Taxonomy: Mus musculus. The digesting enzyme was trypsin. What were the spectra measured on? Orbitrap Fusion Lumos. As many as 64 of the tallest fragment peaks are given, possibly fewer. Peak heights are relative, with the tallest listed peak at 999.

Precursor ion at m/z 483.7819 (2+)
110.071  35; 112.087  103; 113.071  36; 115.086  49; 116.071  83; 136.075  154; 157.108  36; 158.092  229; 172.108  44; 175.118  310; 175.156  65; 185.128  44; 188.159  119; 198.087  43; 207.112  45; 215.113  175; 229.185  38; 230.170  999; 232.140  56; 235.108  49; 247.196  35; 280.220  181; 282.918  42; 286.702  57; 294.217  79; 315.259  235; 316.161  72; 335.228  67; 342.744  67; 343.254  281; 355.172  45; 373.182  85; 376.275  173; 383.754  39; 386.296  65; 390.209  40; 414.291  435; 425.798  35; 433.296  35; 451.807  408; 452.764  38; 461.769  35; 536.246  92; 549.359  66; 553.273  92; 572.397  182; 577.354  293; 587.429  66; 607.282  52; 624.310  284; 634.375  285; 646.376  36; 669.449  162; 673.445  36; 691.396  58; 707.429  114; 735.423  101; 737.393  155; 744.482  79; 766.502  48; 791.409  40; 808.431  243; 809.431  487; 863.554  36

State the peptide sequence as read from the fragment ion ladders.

Precursor m/z = 483.7819, charge = 2+, neutral mass = 965.549 Da.

Starting from water plus a proton (19.018), the y series reads from the C-terminus:
y1 175.118: +156.100 = R
y2 232.140: +57.022 = G
y4 390.209: +158.069 = maybe A + S, or G + T; order not shown
y5 553.273: +163.064 = Y
y6 624.310: +71.037 = A
From the final y ion to the full peptide (MH+): 342.25 = L/I with the terminal +229.16

b series | from N-terminus | start H+ (1.007):
b1 343.254: +342.247 = L/I with the terminal +229.16
b2 414.291: +71.037 = A
b3 577.354: +163.063 = Y
b4 634.375: +57.021 = G
b5 735.423: +101.048 = T
Last b ion to whole peptide (MH+, less water): 213.12 = maybe G + R, or N + V; order not shown

[TMT6plex]-LAYGTGR matches; calculated mass 965.550 Da. The steps do not tell L from I, so the letters chosen there are not shown by the ladders.

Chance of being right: 99%
Annotated peaks: 175.118 y1, 232.140 y2, 390.209 y4, 553.273 y5, 624.310 y6, 343.254 b1, 414.291 b2, 577.354 b3, 634.375 b4, 735.423 b5, 157.108 y1-18, 158.092 y1-17, 215.113 y2-17, 316.161 y3-17, 373.182 y4-17, 536.246 y5-17, 607.282 y6-17, 315.259 a1, 386.296 a2, 549.359 a3, 707.429 a5, 207.112 internal AY-28, 235.108 internal AY, 112.087 imm(R-17), 136.075 imm(Y), 230.170 tag ion